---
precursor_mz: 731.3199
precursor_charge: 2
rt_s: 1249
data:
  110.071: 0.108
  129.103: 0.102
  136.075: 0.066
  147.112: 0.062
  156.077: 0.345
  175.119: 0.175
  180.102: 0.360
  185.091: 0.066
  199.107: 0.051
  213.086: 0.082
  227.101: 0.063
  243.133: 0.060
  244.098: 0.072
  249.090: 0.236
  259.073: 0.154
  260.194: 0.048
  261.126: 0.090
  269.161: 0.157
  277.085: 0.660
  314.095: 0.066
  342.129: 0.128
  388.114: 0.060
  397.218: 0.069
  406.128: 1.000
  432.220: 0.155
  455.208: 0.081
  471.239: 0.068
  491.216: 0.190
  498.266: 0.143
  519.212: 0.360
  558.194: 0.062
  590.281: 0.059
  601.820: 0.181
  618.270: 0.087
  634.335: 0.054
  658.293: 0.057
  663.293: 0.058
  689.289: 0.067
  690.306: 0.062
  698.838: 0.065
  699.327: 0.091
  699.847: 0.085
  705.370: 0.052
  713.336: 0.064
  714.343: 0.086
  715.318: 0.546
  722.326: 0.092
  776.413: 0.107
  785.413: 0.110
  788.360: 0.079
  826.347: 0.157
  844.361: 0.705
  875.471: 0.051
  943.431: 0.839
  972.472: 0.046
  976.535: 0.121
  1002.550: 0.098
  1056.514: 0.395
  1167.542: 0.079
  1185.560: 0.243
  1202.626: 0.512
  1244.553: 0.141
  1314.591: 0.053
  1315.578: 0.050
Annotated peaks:
156.077 y1 +H
269.161 y2 +L
397.218 y4 +GA
498.266 y5 +T
658.293 y6 +C[+57.0215]
715.318 y7 +G
844.361 y8 +E
943.431 y9 +V
1056.514 y10 +I
1185.560 y11 +E
1314.591 y12 +E
277.085 b2 +M[+15.9949]E
406.128 b3 +E
519.212 b4 +I
826.347 y8-18
1167.542 y11-18
213.086 b2-64
259.073 b2-18
342.129 b3-64
388.114 b3-18
249.090 a2
491.216 a4
243.133 internal EI
110.071 H immonium
Possible identities:
1. M[+15.9949]EEIVEGC[+57.0215]TGALH: 99%
Formula: C59H96N16O23S2
Theoretical neutral mass: 1460.6276 Da
Explained intensity: 63%
Bonds covered: 11 of 12
Observed mass: 1460.625 Da
Termini: one end was not made by the enzyme
Residues the ladder does not order: G10-A11

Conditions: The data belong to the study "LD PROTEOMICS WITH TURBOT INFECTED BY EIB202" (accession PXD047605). The sample was sourced from Scophthalmus maximus. Sample details: material: liver lipid droplets; time: 48 hours post-injection; treatment: PBS injection (control). Digestion: trypsin. Acquired on Q Exactive HF with HCD.